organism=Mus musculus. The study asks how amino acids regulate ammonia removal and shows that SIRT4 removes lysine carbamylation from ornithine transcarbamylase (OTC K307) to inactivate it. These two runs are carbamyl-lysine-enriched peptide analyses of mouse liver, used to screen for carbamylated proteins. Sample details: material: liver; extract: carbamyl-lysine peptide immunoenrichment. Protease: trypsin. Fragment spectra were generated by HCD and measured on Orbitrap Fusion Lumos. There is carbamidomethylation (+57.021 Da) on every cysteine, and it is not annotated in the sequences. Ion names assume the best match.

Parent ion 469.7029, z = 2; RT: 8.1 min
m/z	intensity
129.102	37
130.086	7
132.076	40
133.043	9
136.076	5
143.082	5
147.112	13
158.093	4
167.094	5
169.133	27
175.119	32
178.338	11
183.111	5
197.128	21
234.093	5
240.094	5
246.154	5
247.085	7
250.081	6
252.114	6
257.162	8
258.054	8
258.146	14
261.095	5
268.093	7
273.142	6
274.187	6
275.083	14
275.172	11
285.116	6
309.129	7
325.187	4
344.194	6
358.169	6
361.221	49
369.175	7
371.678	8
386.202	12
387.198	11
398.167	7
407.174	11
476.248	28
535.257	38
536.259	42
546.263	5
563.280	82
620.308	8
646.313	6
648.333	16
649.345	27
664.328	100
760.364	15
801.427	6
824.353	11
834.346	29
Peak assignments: 175.119 y1 +R, 274.187 y2 +V, 361.221 y3 +S, 476.248 y4 +D, 563.280 y5 +S, 664.328 y6 +T, 824.353 y7 +C, 275.083 b2 +NC, 158.093 y1-NH3, 257.162 y2-NH3, 344.194 y3-NH3, 273.142 y5-H2O 2+, 646.313 y6-H2O, 258.054 b2-NH3, 247.085 a2, 133.043 C(cam) immonium
Candidate peptides:
  NCTSDSVR (0.99)
Mods: only the fixed ones; Monoisotopic mass: 937.3923 Da; Precursor error: -1.2 ppm; Matched intensity: 43%; Bonds covered: 7 of 7; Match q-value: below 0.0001; From protein: Focal adhesion kinase 1 (Ptk2, P34152); Location: 458-465; Protein's organism: Mus musculus; Measured neutral mass: 937.391 Da